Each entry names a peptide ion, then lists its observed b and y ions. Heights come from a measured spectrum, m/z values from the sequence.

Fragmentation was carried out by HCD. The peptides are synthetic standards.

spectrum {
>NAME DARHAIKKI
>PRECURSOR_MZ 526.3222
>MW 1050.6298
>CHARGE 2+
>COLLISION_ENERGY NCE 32
#mass | abundance | annotation
260.197 | 44 | y2
388.292 | 15 | y3
396.727 | 14 | b7(2+)
460.775 | 59 | b8(2+)
468.809 | 21 | y8(2+)
480.231 | 6 | b4
551.268 | 15 | b5
664.353 | 52 | b6
792.448 | 100 | b7
}

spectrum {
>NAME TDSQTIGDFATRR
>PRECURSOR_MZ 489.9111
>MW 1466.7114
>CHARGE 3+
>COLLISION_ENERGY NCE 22
#mass | abundance | annotation
175.119 | 1 | y1
217.082 | 23 | b2
304.114 | 2 | b3
325.690 | 5 | y5(2+)
383.204 | 1 | y6(2+)
411.714 | 8 | y7(2+)
432.173 | 1 | b4
468.257 | 10 | y8(2+)
518.780 | 31 | y9(2+)
533.220 | 1 | b5
582.810 | 14 | y10(2+)
626.326 | 100 | y11(2+)
646.304 | 1 | b6
650.373 | 1 | y5
683.839 | 19 | y12(2+)
}

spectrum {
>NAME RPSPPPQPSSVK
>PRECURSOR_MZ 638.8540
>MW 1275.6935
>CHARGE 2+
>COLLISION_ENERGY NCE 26
#mass | abundance | annotation
147.113 | 26 | y1
246.181 | 6 | y2
254.161 | 15 | b2
333.213 | 15 | y3
341.193 | 17 | b3
380.709 | 4 | b7(2+)
472.751 | 6 | b9(2+)
516.267 | 11 | b10(2+)
517.298 | 67 | y5
565.801 | 14 | b11(2+)
760.410 | 100 | b7
936.515 | 19 | y9
944.495 | 6 | b9
1023.547 | 5 | y10
1031.527 | 25 | b10
1120.600 | 21 | y11
1130.595 | 38 | b11
}

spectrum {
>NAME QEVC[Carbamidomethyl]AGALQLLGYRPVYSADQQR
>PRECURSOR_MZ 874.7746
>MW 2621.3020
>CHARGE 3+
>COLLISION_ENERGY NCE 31
#mass | abundance | annotation
175.119 | 19 | y1
258.108 | 39 | b2
357.177 | 22 | b3
431.236 | 30 | y3
691.844 | 5 | y11(2+)
720.355 | 22 | y12(2+)
776.897 | 14 | y13(2+)
833.439 | 14 | y14(2+)
897.468 | 31 | y15(2+)
954.010 | 34 | y16(2+)
989.529 | 20 | y17(2+)
1018.040 | 100 | y18(2+)
1053.558 | 75 | y19(2+)
1063.517 | 11 | y9
1133.573 | 77 | y20(2+)
1183.108 | 46 | y21(2+)
1183.614 | 48 | b11
1247.629 | 11 | y22(2+)
}

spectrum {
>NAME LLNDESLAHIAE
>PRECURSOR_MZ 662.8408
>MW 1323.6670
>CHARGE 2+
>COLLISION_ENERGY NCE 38
#mass | abundance | annotation
148.060 | 42 | y1
219.098 | 26 | y2
227.175 | 100 | b2
332.182 | 9 | y3
341.218 | 14 | b3
456.245 | 6 | b4
469.241 | 94 | y4
497.254 | 2 | b9(2+)
540.278 | 42 | y5
672.320 | 4 | b6
740.394 | 24 | y7
856.441 | 3 | b8
869.436 | 13 | y8
984.463 | 17 | y9
993.500 | 13 | b9
1098.506 | 32 | y10
1211.590 | 7 | y11
}

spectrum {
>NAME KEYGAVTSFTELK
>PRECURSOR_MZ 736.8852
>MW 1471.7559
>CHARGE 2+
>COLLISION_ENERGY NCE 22
#mass | abundance | annotation
147.113 | 37 | y1
258.145 | 39 | b2
260.197 | 94 | y2
389.239 | 11 | y3
421.208 | 37 | b3
478.230 | 11 | b4
490.287 | 14 | y4
492.245 | 2 | b9(2+)
542.769 | 3 | b10(2+)
549.267 | 33 | b5
607.290 | 9 | b11(2+)
608.316 | 7 | y11(2+)
637.356 | 11 | y5
648.335 | 49 | b6
663.832 | 8 | b12(2+)
672.838 | 7 | y12(2+)
724.388 | 25 | y6
749.383 | 16 | b7
825.435 | 66 | y7
924.504 | 37 | y8
983.483 | 6 | b9
995.541 | 15 | y9
1052.562 | 40 | y10
1084.531 | 5 | b10
1213.573 | 49 | b11
1215.626 | 100 | y11
1326.658 | 24 | b12
1344.668 | 74 | y12
}

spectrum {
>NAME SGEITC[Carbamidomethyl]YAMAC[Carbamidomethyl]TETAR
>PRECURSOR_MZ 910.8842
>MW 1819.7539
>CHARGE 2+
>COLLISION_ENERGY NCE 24
#mass | abundance | annotation
145.061 | 2 | b2
175.119 | 9 | y1
246.156 | 8 | y2
274.103 | 55 | b3
347.204 | 14 | y3
387.187 | 20 | b4
476.246 | 8 | y4
488.235 | 24 | b5
577.294 | 17 | y5
648.266 | 14 | b6
667.270 | 9 | y11(2+)
717.794 | 18 | y12(2+)
737.325 | 54 | y6
774.336 | 8 | y13(2+)
808.362 | 78 | y7
811.329 | 17 | b7
882.366 | 30 | b8
939.402 | 84 | y8
1010.439 | 100 | y9
1013.407 | 16 | b9
1084.444 | 9 | b10
1173.503 | 56 | y10
1333.533 | 56 | y11
1434.581 | 49 | y12
}

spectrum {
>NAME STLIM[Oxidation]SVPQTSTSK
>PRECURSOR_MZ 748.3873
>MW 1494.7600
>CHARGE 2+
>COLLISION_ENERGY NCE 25
#mass | abundance | annotation
147.113 | 1 | y1
189.087 | 2 | b2
234.145 | 2 | y2
302.171 | 15 | b3
335.193 | 2 | y3
374.695 | 1 | y7(2+)
415.255 | 10 | b4
422.225 | 4 | y4
523.272 | 4 | y5
541.263 | 5 | y10(2+)
562.291 | 5 | b5
597.805 | 15 | y11(2+)
649.323 | 2 | b6
651.331 | 1 | y6
654.347 | 5 | y12(2+)
704.871 | 1 | y13(2+)
748.384 | 100 | y7
748.391 | 100 | b7
845.444 | 1 | b8
847.452 | 7 | y8
934.484 | 23 | y9
973.502 | 1 | b9
1074.550 | 1 | b10
1081.519 | 33 | y10
1161.582 | 1 | b11
1194.604 | 8 | y11
1262.630 | 1 | b12
1307.688 | 1 | y12
1349.662 | 1 | b13
}

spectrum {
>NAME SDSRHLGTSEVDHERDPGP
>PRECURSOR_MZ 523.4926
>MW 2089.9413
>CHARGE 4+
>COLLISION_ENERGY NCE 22
#mass | abundance | annotation
116.071 | 23 | y1
173.092 | 5 | y2
203.066 | 7 | b2
270.145 | 36 | y3
292.133 | 25 | b5(2+)
348.675 | 43 | b6(2+)
377.186 | 23 | b7(2+)
404.191 | 42 | y7(2+)
427.709 | 12 | b8(2+)
461.704 | 5 | y8(2+)
471.225 | 4 | b9(2+)
474.552 | 32 | b13(3+)
503.571 | 37 | y14(3+)
511.239 | 20 | y9(2+)
517.566 | 12 | b14(3+)
535.747 | 23 | b10(2+)
541.273 | 16 | y5
575.760 | 4 | y10(2+)
583.258 | 47 | b5
585.281 | 6 | b11(2+)
607.942 | 100 | b16(3+)
619.276 | 16 | y11(2+)
630.301 | 47 | y17(3+)
640.293 | 9 | b17(3+)
642.794 | 51 | b12(2+)
659.300 | 62 | b18(3+)
668.644 | 10 | y18(3+)
669.800 | 26 | y12(2+)
670.315 | 31 | y6
698.310 | 97 | y13(2+)
754.852 | 15 | y14(2+)
807.374 | 4 | y7
}

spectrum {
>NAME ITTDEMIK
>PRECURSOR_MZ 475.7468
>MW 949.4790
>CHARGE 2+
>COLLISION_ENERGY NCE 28
#mass | abundance | annotation
147.113 | 7 | y1
215.139 | 29 | b2
260.197 | 6 | y2
368.681 | 1 | y6(2+)
391.237 | 4 | y3
419.205 | 2 | y7(2+)
520.280 | 9 | y4
635.307 | 11 | y5
691.297 | 3 | b6
736.355 | 100 | y6
837.402 | 89 | y7
}